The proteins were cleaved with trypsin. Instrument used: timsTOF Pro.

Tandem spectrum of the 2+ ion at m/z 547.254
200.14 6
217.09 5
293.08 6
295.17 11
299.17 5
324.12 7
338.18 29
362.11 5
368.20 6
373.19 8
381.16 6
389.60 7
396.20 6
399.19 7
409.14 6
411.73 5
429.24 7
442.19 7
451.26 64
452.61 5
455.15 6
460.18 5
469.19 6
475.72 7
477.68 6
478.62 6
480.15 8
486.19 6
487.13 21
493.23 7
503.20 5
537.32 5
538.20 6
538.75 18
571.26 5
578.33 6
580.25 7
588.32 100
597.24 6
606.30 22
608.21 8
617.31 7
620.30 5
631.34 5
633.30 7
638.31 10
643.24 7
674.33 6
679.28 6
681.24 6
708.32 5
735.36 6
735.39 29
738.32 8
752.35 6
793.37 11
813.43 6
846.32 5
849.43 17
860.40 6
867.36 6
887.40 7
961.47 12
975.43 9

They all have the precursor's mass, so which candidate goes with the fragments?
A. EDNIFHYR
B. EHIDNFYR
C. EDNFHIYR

C, namely EDNFHIYR. Number of matched b and y ions: 4 for A, 1 for B and 7 for C.

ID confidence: near certain, 99%
Annotation: 338.18 y2, 368.20 y5 2+, 451.26 y3, 588.32 y4, 643.24 b5, 735.39 y5, 738.32 b6-H2O, 849.43 y6